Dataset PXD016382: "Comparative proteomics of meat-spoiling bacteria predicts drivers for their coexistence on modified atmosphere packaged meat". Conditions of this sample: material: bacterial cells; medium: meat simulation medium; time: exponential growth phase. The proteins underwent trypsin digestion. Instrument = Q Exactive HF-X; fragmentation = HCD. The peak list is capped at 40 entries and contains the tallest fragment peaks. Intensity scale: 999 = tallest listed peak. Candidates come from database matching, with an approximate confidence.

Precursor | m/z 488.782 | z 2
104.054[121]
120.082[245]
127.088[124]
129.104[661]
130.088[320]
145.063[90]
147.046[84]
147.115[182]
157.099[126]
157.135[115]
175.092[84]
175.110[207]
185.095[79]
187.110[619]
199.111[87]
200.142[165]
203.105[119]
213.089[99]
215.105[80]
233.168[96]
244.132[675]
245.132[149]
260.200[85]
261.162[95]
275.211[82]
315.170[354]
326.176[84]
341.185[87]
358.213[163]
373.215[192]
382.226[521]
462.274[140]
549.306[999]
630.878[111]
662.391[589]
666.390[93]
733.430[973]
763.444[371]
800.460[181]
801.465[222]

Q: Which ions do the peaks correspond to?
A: 462.274 is y4, 549.306 is y5, 662.391 is y6, 733.430 is y7, 145.063 is b2, 244.132 is b3, 315.170 is b4, 358.213 is y7-18^2, 129.104 is int. GV-28, 157.099 is int. GV, 187.110 is int. VS, 373.215 is int. AIST

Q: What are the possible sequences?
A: SGVAISTVSR
Estimated confidence: near certain

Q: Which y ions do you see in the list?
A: y4, y5, y6 and y7.